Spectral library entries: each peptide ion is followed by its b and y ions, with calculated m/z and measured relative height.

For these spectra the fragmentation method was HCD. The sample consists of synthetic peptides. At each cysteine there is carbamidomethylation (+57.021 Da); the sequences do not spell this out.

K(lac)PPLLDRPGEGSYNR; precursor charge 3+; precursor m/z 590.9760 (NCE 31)
175.119[104] = y1+;
226.616[2] = y3++;
289.162[7] = y2+;
298.176[114] = b2+;
298.643[3] = y5++;
395.229[35] = b3+;
440.201[12] = y8++;
452.225[7] = y3+;
518.252[147] = y9++;
575.765[27] = y10++;
588.325[4] = b10++;
596.279[28] = y5+;
616.835[2] = b11++;
621.397[2] = b5+;
632.307[125] = y11++;
660.351[11] = b12++;
688.849[116] = y12++;
725.321[7] = y6+;
736.424[9] = b6+;
737.376[999] = y13++;
782.343[5] = y7+;
785.902[259] = y14++;
798.904[1] = b14++;
879.396[17] = y8+;
892.525[1] = b7+;
1263.608[1] = y11+

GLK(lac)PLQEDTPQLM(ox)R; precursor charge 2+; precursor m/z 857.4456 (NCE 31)
171.113[306] = b2+;
175.119[519] = y1+;
322.154[108] = y2+;
371.229[999] = b3+;
563.297[19] = y4+;
623.808[25] = y10++;
640.330[112] = b11++;
660.350[308] = y5+;
672.335[423] = y11++;
761.397[408] = y6+;
770.390[48] = b13++;
772.393[176] = y12++;
828.935[25] = y13++;
838.467[68] = b7+;
876.424[426] = y7+;
1005.467[185] = y8+;
1133.526[198] = y9+;
1246.610[116] = y10+;
1279.653[932] = b11+;
1343.662[757] = y11+;
1656.863[15] = y13+

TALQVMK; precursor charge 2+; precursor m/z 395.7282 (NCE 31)
147.113[383] = y1+;
173.092[555] = b2+;
278.153[176] = y2+;
286.176[65] = b3+;
309.686[15] = y5++;
377.222[388] = y3+;
505.280[232] = y4+;
513.303[38] = b5+;
618.364[999] = y5+;
644.344[17] = b6+;
689.401[428] = y6+